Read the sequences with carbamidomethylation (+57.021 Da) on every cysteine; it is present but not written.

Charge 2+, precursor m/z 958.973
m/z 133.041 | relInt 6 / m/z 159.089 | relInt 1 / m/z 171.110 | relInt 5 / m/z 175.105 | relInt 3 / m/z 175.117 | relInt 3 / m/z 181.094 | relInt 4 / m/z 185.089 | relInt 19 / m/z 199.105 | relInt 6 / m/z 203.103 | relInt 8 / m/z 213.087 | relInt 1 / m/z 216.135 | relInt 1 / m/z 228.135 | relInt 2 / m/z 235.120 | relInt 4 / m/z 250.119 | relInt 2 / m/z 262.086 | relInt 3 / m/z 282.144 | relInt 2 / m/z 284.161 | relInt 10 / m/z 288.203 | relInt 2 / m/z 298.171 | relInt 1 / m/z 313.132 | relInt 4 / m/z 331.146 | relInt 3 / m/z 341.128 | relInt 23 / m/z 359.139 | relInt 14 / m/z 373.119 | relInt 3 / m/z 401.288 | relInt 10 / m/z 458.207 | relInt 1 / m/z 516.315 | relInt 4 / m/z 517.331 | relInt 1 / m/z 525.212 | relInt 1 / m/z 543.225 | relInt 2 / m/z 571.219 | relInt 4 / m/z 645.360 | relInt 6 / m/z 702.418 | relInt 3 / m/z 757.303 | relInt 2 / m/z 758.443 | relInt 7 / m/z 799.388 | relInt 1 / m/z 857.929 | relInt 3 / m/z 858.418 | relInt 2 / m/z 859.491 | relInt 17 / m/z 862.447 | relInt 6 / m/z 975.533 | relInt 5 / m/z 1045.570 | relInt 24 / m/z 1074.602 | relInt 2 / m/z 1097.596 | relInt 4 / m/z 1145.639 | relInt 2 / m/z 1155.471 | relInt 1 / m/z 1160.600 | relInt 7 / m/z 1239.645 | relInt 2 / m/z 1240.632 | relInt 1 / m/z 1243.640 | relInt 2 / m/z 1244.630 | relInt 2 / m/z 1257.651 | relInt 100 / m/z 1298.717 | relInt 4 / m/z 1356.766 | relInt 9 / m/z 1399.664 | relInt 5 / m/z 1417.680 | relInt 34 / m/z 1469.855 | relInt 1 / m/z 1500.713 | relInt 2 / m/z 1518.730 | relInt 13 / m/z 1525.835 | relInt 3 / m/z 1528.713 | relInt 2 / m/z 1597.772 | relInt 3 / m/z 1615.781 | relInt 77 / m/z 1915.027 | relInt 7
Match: TTVPTCPDWTIEDLLR
Est. probability: 0.99
Chemical formula: C84H133N21O28S | Theoretical neutral mass: 1915.9350 Da | Matched intensity: 76% | Backbone bonds with an ion: 14 of 15
Interpreted peaks: y10 1257.651, y13 1615.781, y11 1417.680, y8 1045.570, internal-PTC-H2O 341.128, y7 859.491, internal-PTC 359.139, y12 1518.730, y3 401.288, b3-H2O 284.161, b2 203.103, y6 758.443, y9 1160.600, y5 645.360, y11-H2O 1399.664, y4 516.315, internal-PTCPD 571.219, y13-H2O 1597.772, y1 175.117, internal-CPD 373.119, internal-TC 262.086, y14++ 857.929, y2 288.203, y10-H2O 1239.645, internal-PTCPDW 757.303, y12-H2O 1500.713, internal-PD 213.087, internal-VPTC 458.207, y10-NH3 1240.632, y13-H2O++ 799.388

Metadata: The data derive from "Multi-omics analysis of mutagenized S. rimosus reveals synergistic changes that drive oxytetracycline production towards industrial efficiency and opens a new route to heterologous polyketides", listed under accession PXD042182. Species of origin: Streptomyces rimosus subsp. rimosus. Sample conditions: material: cells. Digest: trypsin. MS used: Q Exactive HF. The software merged each recognised isotope cluster into one peak at charge 1.